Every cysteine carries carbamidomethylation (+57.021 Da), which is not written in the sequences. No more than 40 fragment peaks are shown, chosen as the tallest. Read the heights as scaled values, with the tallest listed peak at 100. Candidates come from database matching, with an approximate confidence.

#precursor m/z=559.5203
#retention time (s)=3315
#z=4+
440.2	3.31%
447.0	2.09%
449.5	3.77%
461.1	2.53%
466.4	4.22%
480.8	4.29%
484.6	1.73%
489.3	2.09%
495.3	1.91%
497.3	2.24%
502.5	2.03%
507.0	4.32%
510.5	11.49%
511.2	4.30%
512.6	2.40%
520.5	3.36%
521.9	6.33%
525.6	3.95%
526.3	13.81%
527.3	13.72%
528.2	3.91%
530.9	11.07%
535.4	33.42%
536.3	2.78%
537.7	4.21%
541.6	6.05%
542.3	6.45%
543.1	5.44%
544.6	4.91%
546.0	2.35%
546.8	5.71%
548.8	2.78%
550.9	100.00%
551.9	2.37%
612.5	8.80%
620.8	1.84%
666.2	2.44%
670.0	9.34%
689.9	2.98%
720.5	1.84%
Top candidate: KPLSVSPSTDGLRS[Phospho]PS[Phospho]PPPR
Match confidence: 0.25
Alternatives: KPLSVS[Phospho]PSTDGLRSPS[Phospho]PPPR, probability 0.20; KPLSVS[Phospho]PSTDGLRS[Phospho]PSPPPR, probability 0.20; KPLSVSPS[Phospho]TDGLRSPS[Phospho]PPPR, probability 0.05; another sequence or form, probability 0.30
The peaks do not settle the modification site.
Neutral mass: 2234.052 Da
Annotation under the best match: 466.4 y_4, 526.3 b_11-H2O²⁺, 612.5 b_6 or y_10²⁺, 670.0 y_11²⁺ or b_13²⁺

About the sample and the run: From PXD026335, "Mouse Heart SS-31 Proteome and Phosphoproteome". The sample comes from Mus musculus. Hearts ground in liquid nitrogen, lysed in 8 M urea, reduced, alkylated and trypsin-digested, then desalted on tC18. Phosphopeptides enriched by Fe-IMAC; nanoLC C18 90 min gradient on an Orbitrap Velos, top-20 CID data-dependent acquisition. Conditions of this sample: material: heart; extract: phosphopeptide enrichment (Fe-IMAC); method: LTQ Orbitrap Velos, CID ion trap MS/MS. Digestion protease: trypsin. Ion dissociation was performed by CID. Expect fragment mass errors of up to 0.5 m/z.